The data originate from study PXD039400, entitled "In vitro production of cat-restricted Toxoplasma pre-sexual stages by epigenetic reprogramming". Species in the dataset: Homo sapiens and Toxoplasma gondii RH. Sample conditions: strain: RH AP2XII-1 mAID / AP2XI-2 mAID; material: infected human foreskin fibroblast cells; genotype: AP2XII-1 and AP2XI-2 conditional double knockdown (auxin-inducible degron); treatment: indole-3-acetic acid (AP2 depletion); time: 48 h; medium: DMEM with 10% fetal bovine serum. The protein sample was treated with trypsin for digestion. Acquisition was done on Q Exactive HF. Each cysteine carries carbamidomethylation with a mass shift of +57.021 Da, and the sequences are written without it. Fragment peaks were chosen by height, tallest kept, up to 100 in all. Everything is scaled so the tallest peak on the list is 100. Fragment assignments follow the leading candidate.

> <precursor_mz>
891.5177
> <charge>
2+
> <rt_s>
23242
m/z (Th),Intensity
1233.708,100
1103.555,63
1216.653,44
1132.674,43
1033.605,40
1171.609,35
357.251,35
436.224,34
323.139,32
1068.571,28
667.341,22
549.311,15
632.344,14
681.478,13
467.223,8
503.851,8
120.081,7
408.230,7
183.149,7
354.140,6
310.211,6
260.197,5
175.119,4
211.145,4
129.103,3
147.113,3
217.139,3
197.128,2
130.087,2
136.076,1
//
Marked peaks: 147.113 y1+ +K, 260.197 y2+ +L, 357.251 y3+ +P, 1033.605 y9+, 1132.674 y10+ +V, 323.139 b2+ +(fo)-FF, 436.224 b3+ +L, 549.311 b4+ +L, 129.103 y1-H2O+, 130.087 y1-NH3+, 632.344 b5-H2O+, 408.230 a3+, 183.149 int(LP-CO), 211.145 int(LP), 354.140 int(THD), 467.223 int(THDL), 120.081 imm(F)
Possible sequences:
1) (fo)-FFLLTVTHDLPIPLK, fairly confident
PTMs: formylation on the N-terminus
Molecular formula: C88H136N18O21
Theoretical neutral mass: 1781.0127 Da
Precursor mass error: +4.5 ppm
Explained intensity: 44%